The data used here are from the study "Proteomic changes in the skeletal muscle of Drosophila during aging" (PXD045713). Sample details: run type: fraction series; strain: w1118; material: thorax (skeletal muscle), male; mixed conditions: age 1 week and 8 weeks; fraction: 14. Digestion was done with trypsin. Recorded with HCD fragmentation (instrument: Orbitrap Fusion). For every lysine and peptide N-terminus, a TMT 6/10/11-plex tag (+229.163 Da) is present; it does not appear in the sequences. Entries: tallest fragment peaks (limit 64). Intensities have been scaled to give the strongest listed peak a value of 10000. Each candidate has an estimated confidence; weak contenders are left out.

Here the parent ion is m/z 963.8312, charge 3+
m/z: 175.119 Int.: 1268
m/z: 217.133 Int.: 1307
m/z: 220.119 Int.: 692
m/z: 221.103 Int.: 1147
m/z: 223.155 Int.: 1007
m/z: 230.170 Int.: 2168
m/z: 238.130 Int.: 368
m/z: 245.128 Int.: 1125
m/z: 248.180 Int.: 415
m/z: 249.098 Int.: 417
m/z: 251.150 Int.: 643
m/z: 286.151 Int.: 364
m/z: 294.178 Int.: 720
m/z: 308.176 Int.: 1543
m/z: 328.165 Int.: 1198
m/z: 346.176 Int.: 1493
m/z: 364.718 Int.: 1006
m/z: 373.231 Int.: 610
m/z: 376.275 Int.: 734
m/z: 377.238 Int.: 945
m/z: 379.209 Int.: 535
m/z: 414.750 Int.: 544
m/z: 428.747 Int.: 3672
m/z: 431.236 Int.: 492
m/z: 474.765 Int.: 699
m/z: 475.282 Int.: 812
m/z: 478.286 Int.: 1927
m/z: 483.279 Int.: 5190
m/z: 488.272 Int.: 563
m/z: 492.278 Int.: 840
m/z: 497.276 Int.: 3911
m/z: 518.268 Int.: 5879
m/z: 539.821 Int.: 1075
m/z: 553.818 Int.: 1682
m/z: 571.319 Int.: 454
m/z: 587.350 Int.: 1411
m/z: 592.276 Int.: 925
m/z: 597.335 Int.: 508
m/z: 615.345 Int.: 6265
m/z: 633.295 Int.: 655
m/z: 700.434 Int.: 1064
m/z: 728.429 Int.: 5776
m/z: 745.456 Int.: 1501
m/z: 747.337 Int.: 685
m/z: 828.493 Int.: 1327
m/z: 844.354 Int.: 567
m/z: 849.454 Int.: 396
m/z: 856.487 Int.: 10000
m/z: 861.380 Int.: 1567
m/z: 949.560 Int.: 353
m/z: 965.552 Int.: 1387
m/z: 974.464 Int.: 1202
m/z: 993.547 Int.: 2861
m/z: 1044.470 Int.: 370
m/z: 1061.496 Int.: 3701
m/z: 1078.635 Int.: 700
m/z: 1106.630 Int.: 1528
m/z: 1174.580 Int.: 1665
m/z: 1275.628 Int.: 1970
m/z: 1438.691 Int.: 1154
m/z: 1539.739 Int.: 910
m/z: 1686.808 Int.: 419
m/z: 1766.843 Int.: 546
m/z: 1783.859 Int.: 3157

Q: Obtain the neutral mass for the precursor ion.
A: Subtract 1.00728 from the m/z and multiply the result by 3: 2888.472 Da.

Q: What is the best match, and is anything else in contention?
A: FTHLQHLPFTYTISLNNDSGAQR 0.99

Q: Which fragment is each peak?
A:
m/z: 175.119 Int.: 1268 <y1>
m/z: 217.133 Int.: 1307 <int(PF-CO)>
m/z: 220.119 Int.: 692 <unassigned>
m/z: 221.103 Int.: 1147 <unassigned>
m/z: 223.155 Int.: 1007 <int(HL-CO)>
m/z: 230.170 Int.: 2168 <tag ion>
m/z: 238.130 Int.: 368 <unassigned>
m/z: 245.128 Int.: 1125 <int(PF)>
m/z: 248.180 Int.: 415 <unassigned>
m/z: 249.098 Int.: 417 <unassigned>
m/z: 251.150 Int.: 643 <int(HL)>
m/z: 286.151 Int.: 364 <y2-NH3>
m/z: 294.178 Int.: 720 <unassigned>
m/z: 308.176 Int.: 1543 <b3++>
m/z: 328.165 Int.: 1198 <int(PFT-H2O)>
m/z: 346.176 Int.: 1493 <int(PFT)>
m/z: 364.718 Int.: 1006 <b4++>
m/z: 373.231 Int.: 610 <unassigned>
m/z: 376.275 Int.: 734 <unassigned>
m/z: 377.238 Int.: 945 <b1>
m/z: 379.209 Int.: 535 <int(HLQ)>
m/z: 414.750 Int.: 544 <unassigned>
m/z: 428.747 Int.: 3672 <b5++>
m/z: 431.236 Int.: 492 <y4>
m/z: 474.765 Int.: 699 <unassigned>
m/z: 475.282 Int.: 812 <unassigned>
m/z: 478.286 Int.: 1927 <b2>
m/z: 483.279 Int.: 5190 <unassigned>
m/z: 488.272 Int.: 563 <b6-H2O++>
m/z: 492.278 Int.: 840 <unassigned>
m/z: 497.276 Int.: 3911 <b6++>
m/z: 518.268 Int.: 5879 <y5>
m/z: 539.821 Int.: 1075 <unassigned>
m/z: 553.818 Int.: 1682 <b7++>
m/z: 571.319 Int.: 454 <unassigned>
m/z: 587.350 Int.: 1411 <a3>
m/z: 592.276 Int.: 925 <unassigned>
m/z: 597.335 Int.: 508 <b3-H2O>
m/z: 615.345 Int.: 6265 <b3>
m/z: 633.295 Int.: 655 <y6>
m/z: 700.434 Int.: 1064 <a4>
m/z: 728.429 Int.: 5776 <b4>
m/z: 745.456 Int.: 1501 <unassigned>
m/z: 747.337 Int.: 685 <y7>
m/z: 828.493 Int.: 1327 <a5>
m/z: 844.354 Int.: 567 <y8-NH3>
m/z: 849.454 Int.: 396 <b12-H2O++>
m/z: 856.487 Int.: 10000 <b5>
m/z: 861.380 Int.: 1567 <y8>
m/z: 949.560 Int.: 353 <unassigned>
m/z: 965.552 Int.: 1387 <a6>
m/z: 974.464 Int.: 1202 <y9>
m/z: 993.547 Int.: 2861 <b6>
m/z: 1044.470 Int.: 370 <y10-NH3>
m/z: 1061.496 Int.: 3701 <y10>
m/z: 1078.635 Int.: 700 <a7>
m/z: 1106.630 Int.: 1528 <b7>
m/z: 1174.580 Int.: 1665 <y11>
m/z: 1275.628 Int.: 1970 <y12>
m/z: 1438.691 Int.: 1154 <y13>
m/z: 1539.739 Int.: 910 <y14>
m/z: 1686.808 Int.: 419 <y15>
m/z: 1766.843 Int.: 546 <y16-NH3>
m/z: 1783.859 Int.: 3157 <y16>

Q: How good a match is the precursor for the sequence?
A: The calculated m/z is 963.8330, so the error is -1.9 ppm.

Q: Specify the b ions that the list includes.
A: b1, b2, b3, b4, b5, b6 and b7.